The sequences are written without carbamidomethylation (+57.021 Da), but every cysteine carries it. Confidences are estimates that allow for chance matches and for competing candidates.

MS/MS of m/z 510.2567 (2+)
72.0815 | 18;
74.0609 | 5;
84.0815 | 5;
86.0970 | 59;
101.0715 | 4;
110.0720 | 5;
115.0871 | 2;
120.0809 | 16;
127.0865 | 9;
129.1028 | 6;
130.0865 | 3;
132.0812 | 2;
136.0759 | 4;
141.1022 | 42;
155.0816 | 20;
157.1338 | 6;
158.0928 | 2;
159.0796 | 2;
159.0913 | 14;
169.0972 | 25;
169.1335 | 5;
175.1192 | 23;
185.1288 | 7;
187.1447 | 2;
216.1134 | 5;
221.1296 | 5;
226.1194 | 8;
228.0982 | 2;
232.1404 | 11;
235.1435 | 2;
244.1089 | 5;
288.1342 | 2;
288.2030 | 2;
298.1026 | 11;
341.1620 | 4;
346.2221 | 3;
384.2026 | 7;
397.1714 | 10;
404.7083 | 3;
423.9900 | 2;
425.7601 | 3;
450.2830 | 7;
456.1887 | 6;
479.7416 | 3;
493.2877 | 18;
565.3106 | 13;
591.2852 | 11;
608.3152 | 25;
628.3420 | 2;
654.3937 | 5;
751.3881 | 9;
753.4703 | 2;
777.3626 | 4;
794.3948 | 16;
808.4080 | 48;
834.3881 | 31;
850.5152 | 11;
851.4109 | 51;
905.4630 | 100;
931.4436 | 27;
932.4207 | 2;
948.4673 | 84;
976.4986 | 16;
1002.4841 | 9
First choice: APGWDFK(carb)R
Chance of being right: 90%
Modified residues: carbamylation on K7 | Elemental formula: C47H66N14O12 | Intensity explained: 52% | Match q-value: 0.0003 | Neutral mass: 1018.499 Da
Peak annotations: 120.0809 (Imm-F), 127.0865 (internal-PG-CO), 141.1022 (a2), 155.0816 (internal-PG), 158.0928 (y1-NH3), 159.0913 (Imm-W), 169.0972 (b2), 175.1192 (y1), 216.1134 (internal-GW-CO), 226.1194 (b3), 244.1089 (internal-GW), 341.1620 (internal-PGW), 346.2221 (y2), 456.1887 (internal-PGWD), 493.2877 (y3), 591.2852 (y4-NH3), 608.3152 (y4), 777.3626 (y5-NH3), 794.3948 (y5), 834.3881 (y6-NH3), 851.4109 (y6), 931.4436 (y7-NH3), 948.4673 (y7)

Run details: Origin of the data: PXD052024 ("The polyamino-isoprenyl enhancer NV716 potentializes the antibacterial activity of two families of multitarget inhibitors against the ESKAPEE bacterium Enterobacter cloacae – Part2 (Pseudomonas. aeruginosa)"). Sample from Pseudomonas aeruginosa BWHPSA046. The sample: strain: PAO1; material: total cell lysate; extract: streptavidin enrichment of desthiobiotin-clicked proteins. The sample was digested using trypsin. Recorded on Q Exactive Plus. Charge deconvolution was applied to those fragments whose charge was readable.